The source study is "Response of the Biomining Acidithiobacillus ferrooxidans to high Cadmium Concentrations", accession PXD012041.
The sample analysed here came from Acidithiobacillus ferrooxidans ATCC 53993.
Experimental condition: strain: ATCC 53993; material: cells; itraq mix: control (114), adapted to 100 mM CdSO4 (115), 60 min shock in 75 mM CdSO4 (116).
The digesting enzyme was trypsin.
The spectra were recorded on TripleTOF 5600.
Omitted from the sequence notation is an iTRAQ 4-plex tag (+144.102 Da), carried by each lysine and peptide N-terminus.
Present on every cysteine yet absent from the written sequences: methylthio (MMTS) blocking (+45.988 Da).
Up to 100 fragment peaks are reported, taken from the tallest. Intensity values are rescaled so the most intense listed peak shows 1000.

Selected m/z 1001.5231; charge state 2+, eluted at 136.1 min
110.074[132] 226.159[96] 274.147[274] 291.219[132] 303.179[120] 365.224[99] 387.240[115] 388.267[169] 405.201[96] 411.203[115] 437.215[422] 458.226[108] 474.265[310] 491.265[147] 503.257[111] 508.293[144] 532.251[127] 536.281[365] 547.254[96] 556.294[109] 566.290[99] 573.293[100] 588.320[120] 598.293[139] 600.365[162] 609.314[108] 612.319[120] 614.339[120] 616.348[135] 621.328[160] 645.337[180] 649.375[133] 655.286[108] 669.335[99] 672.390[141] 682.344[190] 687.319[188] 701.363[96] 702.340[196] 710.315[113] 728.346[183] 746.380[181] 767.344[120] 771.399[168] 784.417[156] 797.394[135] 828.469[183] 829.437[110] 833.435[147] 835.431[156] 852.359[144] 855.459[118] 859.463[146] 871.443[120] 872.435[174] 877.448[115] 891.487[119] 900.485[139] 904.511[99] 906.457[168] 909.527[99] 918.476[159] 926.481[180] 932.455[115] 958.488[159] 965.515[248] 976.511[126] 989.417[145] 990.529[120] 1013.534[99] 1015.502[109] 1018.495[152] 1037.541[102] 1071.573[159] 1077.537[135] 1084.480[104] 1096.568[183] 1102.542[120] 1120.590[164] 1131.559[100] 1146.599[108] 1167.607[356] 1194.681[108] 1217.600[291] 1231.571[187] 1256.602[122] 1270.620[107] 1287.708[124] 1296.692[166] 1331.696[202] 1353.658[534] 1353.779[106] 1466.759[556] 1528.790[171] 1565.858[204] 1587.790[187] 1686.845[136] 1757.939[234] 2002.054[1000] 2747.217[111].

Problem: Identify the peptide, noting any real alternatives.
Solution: EYVIGEAMHALGIPTTR
Reliability: 0.99

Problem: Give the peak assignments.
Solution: {"474.265": "y_4", "1296.692": "y_12", "1466.759": "y_14", "1565.858": "y_15", "274.147": "b_1", "437.215": "b_2", "536.281": "b_3", "649.375": "b_4", "835.431": "b_6", "906.457": "b_7", "1528.790": "b_13", "508.293": "a_3", "2002.054": "prec", "110.074": "Imm-H"}

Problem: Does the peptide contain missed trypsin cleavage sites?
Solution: None.